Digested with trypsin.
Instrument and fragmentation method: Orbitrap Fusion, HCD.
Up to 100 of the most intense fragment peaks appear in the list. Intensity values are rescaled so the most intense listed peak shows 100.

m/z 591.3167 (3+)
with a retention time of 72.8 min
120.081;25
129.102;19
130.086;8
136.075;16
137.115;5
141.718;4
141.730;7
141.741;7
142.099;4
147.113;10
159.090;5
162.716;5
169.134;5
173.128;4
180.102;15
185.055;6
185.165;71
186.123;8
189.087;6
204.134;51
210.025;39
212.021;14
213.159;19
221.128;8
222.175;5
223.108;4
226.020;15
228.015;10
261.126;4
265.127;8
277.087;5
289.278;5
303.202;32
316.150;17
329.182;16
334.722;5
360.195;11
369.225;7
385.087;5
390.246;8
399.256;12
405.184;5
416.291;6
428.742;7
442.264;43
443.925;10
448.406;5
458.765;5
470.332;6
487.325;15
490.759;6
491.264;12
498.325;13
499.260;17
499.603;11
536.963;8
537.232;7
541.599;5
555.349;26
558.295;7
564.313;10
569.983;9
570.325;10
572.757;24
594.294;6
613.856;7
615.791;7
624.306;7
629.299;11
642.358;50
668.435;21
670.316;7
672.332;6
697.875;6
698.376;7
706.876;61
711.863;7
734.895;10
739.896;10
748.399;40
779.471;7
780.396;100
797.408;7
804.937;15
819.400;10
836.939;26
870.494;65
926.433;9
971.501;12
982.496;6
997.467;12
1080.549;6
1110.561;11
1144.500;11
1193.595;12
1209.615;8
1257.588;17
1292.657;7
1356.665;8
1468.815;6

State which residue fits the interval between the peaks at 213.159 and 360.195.
Gap of 147.036 observed, consistent with residue mass 147.035 for methionine (M) with oxidation.

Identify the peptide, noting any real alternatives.
VLM[+15.9949]EGVRPSNADALVGK (confidence 0.99)

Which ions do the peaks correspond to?
y1-18 (129.102); y1-17 (130.086); y1 (147.113); a2 (185.165); y2-18 (186.123); y2 (204.134); b2 (213.159); y3 (303.202); b3 (360.195); y4-17 (399.256); y4 (416.291); y5 (487.325); y16^3+ (558.295); y11^2+ (564.313); prec-64^3+ (569.983); y13^2+ (642.358); b13-17^2+ (670.316); y14-18^2+ (697.875); y14-18^2+ M+1 (698.376); y14^2+ (706.876); y15-64^2+ (748.399); y15^2+ (780.396); y16-64^2+ (804.937); y16^2+ (836.939); b13-64 (1292.657); b13 (1356.665)